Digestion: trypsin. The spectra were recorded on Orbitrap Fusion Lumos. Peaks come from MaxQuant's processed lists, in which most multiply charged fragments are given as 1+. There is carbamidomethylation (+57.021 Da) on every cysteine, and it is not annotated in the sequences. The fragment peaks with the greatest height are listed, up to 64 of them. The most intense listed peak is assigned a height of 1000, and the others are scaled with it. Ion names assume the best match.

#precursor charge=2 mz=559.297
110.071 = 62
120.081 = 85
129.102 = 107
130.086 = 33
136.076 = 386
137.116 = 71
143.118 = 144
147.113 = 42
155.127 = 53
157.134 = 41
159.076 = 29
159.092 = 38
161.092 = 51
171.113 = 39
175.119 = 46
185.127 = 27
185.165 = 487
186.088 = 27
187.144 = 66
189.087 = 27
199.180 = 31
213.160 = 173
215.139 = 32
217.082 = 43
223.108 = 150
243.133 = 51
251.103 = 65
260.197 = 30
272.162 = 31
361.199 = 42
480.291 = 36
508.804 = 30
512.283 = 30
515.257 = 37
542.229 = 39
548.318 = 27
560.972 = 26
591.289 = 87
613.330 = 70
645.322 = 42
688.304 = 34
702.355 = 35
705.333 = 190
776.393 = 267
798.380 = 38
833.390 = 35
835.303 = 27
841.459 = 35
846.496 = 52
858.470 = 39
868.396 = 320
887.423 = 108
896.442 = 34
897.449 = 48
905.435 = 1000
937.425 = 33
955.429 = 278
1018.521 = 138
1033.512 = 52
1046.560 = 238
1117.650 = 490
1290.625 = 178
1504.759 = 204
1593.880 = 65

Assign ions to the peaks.
136.076 [immonium Y] | 137.116 [y1-H2O] | 155.127 [y1] | 185.165 [a2] | 213.160 [b2] | 512.283 [y4] | 613.330 [y5] | 776.393 [y6] | 887.423 [y7-H2O] | 905.435 [y7] | 1018.521 [y8]

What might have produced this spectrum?
VIEYTDLEK[Label:13C(6)15N(2)] (99%)

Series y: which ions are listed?
y1, y4, y5, y6, y7 and y8.